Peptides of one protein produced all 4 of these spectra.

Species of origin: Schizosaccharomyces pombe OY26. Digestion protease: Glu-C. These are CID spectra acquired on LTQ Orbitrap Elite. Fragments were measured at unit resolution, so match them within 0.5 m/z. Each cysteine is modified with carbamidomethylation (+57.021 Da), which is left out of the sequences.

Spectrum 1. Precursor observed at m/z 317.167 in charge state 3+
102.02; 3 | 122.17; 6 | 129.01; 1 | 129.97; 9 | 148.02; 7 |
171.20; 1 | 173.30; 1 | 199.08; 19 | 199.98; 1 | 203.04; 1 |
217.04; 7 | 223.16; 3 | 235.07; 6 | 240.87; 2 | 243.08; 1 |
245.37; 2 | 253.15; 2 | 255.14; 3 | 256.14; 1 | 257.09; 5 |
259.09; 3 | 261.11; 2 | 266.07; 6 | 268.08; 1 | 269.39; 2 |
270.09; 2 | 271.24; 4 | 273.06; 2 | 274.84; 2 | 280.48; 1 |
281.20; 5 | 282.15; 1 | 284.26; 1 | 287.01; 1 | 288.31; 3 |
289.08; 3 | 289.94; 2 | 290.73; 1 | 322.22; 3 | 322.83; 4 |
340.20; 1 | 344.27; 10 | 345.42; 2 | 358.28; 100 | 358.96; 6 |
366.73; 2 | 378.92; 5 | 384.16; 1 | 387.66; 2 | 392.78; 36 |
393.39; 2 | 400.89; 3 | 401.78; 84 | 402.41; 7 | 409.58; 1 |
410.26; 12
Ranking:
#1 RMSRIASE, probability 0.99
Peak identities: y1-H2O (129.97) | y1 (148.02) | y2 (235.07) | b6++ (358.28) | b7-H2O++ (392.78) | b7++ (401.78)

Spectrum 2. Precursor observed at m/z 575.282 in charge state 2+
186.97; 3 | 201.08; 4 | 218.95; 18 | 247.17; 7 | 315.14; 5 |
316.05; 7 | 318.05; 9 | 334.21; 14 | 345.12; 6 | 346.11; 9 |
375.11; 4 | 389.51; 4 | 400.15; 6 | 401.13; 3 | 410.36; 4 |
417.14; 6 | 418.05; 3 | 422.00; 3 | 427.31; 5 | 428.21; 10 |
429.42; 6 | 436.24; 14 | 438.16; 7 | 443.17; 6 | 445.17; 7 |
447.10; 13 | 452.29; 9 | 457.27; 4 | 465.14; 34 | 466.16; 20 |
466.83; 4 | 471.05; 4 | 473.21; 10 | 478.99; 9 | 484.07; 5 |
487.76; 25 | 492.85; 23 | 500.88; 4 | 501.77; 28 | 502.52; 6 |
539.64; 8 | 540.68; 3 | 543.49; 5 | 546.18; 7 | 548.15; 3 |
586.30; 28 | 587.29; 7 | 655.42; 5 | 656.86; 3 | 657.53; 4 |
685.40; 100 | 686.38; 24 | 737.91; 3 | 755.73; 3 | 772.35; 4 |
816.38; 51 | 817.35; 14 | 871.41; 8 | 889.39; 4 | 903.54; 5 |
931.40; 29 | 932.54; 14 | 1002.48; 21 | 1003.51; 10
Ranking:
#1 TSRQIVMDAE, probability 0.99
Peak identities: y2-H2O (201.08) | y2 (218.95) | y3-H2O (316.05) | y3 (334.21) | b3 (345.12) | a4 (445.17) | y4-H2O (447.10) | y4 (465.14) | b4 (473.21) | b9++ (501.77) | y5-H2O (546.18) | b5 (586.30) | b5 M+1 (587.29) | b6 (685.40) | b6 M+1 (686.38) | b7 (816.38) | b7 M+1 (817.35) | b8 (931.40) | b8 M+1 (932.54) | b9 (1002.48) | b9 M+1 (1003.51)

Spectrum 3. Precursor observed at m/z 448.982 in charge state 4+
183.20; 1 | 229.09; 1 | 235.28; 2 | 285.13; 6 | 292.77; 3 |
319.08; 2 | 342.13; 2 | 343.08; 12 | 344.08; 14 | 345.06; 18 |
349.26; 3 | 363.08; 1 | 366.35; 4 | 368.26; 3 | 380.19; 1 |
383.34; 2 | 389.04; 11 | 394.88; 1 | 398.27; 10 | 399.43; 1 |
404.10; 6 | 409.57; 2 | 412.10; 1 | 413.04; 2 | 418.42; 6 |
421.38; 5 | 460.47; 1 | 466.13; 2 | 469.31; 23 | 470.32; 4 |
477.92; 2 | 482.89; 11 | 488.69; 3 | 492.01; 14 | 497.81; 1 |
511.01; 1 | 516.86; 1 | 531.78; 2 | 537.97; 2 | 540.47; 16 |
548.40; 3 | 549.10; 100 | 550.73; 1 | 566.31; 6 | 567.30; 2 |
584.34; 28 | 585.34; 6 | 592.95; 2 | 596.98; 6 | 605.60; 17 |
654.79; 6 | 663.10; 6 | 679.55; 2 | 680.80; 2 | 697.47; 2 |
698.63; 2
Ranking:
#1 KFKQAMTFNLDALHE, probability 0.99
Peak identities: y2 (285.13) | y6++ (349.26) | y3 (398.27) | y3 M+1 (399.43) | b7++ (418.42) | y4 (469.31) | y4 M+1 (470.32) | b8-H2O++ (482.89) | b8++ (492.01) | b9++ (549.10) | y5-H2O (566.31) | y5-H2O M+1 (567.30) | y5 (584.34) | b10++ (605.60) | b11++ (663.10)

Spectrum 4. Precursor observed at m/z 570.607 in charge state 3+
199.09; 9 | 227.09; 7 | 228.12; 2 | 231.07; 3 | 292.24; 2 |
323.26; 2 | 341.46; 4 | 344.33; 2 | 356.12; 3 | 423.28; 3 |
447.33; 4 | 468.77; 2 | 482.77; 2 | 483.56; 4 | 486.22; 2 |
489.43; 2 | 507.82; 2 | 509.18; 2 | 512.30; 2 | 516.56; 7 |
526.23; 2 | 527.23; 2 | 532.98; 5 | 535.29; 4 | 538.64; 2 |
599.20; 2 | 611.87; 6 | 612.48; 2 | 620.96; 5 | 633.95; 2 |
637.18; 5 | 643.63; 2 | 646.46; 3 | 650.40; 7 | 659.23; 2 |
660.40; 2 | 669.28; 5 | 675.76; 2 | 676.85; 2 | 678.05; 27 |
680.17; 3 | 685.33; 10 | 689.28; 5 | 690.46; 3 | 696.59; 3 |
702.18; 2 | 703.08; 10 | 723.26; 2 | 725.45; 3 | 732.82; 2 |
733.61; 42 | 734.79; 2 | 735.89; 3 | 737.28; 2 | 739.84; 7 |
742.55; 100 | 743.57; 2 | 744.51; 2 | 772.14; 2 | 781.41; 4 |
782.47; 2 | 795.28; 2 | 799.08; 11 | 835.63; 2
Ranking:
#1 IIENEPGMHPHVHAE, probability 0.99
Peak identities: a2 (199.09) | b2 (227.09) | y9++ (507.82) | b5 (599.20) | y11++ (620.96) | b12++ or y12++ (678.05) | y6 (689.28) | y6 M+1 (690.46) | y13-H2O++ (733.61) | y13++ (742.55) | y14++ (799.08)

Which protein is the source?
Probable sphingolipid long chain base-responsive protein pil1 (pil1, O74960).

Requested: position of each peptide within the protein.
KFKQAMTFNLDALHE (194-208), TSRQIVMDAE (246-255), IIENEPGMHPHVHAE (315-329), RMSRIASE (330-337).

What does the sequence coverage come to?
48 out of 351 residues (14%).